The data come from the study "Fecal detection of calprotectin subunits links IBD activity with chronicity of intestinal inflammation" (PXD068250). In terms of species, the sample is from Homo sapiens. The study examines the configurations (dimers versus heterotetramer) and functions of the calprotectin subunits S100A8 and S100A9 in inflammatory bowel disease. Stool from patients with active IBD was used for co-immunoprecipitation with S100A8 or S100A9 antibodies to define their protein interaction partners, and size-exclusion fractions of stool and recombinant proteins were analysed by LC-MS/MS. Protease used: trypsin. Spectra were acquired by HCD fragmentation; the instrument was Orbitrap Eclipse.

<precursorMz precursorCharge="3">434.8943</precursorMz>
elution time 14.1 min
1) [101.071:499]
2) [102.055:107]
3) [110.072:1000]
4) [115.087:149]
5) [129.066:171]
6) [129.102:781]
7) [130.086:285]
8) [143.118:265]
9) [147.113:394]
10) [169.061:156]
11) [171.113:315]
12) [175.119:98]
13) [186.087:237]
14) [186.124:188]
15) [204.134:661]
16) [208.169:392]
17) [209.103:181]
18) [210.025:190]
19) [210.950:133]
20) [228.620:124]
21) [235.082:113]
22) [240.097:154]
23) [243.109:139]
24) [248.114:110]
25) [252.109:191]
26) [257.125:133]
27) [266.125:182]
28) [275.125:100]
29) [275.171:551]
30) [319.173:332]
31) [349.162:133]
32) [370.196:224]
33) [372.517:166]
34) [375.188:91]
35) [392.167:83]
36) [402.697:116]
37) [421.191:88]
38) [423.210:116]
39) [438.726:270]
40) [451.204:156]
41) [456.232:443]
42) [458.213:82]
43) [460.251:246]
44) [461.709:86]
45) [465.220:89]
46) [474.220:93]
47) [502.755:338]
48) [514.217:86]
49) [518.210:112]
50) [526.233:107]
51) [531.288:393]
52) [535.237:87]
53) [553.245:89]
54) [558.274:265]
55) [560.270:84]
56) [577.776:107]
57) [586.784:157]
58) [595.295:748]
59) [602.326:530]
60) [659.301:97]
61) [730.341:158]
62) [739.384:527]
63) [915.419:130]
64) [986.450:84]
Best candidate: LGQGAHHAAGQAGK
Assignment confidence: very strong, 99%
Modifications: none | Mass error: +1.7 ppm | From protein: Suprabasin (SBSN, Q6UWP8) | Organism: Homo sapiens | Residues whose order the peaks leave open: G4-A5, G10-Q11
What each peak is: 101.071 -> immonium Q, 110.072 -> immonium H, 129.066 -> internal GA, 129.102 -> y1-H2O, 130.086 -> y1-NH3, 143.118 -> a2, 147.113 -> y1, 171.113 -> b2, 186.087 -> internal GQ, 186.124 -> y2-H2O, 204.134 -> y2, 209.103 -> internal AH, 243.109 -> internal GQG, 257.125 -> internal QGA, 266.125 -> internal GAH, 275.125 -> internal HH, 275.171 -> y3, 370.196 -> y8²⁺, 438.726 -> y9²⁺, 460.251 -> y5, 502.755 -> y11²⁺, 531.288 -> y6, 558.274 -> y12-NH3²⁺, 586.784 -> y13-NH3²⁺, 595.295 -> y13²⁺, 602.326 -> y7, 739.384 -> y8